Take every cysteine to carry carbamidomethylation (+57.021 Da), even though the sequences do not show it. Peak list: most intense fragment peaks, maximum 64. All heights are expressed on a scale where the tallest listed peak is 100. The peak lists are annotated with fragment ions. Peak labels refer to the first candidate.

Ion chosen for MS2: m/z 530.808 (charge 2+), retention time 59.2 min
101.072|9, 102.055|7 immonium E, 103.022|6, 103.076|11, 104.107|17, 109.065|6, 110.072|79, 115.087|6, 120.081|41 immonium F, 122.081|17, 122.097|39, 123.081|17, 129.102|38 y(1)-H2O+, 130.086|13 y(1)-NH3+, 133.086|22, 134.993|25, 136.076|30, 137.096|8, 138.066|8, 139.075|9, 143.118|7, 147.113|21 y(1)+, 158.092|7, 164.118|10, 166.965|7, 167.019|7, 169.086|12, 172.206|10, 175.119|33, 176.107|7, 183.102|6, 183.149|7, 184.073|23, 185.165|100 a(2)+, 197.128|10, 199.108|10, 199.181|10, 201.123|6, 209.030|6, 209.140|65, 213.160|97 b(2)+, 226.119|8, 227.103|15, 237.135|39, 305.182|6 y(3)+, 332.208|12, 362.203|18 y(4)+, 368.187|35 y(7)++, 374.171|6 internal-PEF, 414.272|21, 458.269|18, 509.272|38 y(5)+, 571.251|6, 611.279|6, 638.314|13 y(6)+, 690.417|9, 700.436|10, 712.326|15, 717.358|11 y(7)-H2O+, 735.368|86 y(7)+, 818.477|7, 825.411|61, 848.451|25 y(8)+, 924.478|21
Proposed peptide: VLLPEFGGTK [0.99]
Mods: none; Elemental formula: C50H81N11O14; Monoisotopic mass: 1059.5964 Da; Cleavages seen: 7 of 9; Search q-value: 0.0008; Precursor neutral mass: 1059.601 Da

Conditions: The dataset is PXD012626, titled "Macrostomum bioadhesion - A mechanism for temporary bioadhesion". Species: Macrostomum lignano. Experimental condition: strain: DV1. The protease here was trypsin. Fragmentation by HCD; spectra measured on Q Exactive.